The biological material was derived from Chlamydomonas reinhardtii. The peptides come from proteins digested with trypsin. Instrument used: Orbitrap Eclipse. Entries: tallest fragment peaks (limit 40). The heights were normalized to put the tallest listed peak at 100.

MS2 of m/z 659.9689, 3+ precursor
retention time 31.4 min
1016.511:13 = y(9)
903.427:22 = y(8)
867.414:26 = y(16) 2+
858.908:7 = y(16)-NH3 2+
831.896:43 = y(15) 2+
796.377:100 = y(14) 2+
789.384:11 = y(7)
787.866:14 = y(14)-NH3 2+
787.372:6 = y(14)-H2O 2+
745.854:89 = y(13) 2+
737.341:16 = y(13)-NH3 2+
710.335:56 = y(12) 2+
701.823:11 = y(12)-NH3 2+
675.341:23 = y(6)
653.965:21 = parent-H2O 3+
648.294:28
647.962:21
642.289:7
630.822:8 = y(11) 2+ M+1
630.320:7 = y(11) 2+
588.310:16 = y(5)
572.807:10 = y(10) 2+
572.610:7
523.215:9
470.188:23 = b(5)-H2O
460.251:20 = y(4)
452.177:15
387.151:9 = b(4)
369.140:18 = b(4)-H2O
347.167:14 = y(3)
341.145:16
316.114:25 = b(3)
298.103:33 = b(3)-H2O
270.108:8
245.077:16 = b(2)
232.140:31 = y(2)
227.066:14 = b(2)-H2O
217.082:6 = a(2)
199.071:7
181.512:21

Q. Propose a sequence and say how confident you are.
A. EDAATAC(+57.02)DKLNNSQIDGR
Estimated confidence: confident

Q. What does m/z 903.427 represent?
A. m/z 903.427 = y(8); the last 8 residues (NNSQIDGR), charge 1+.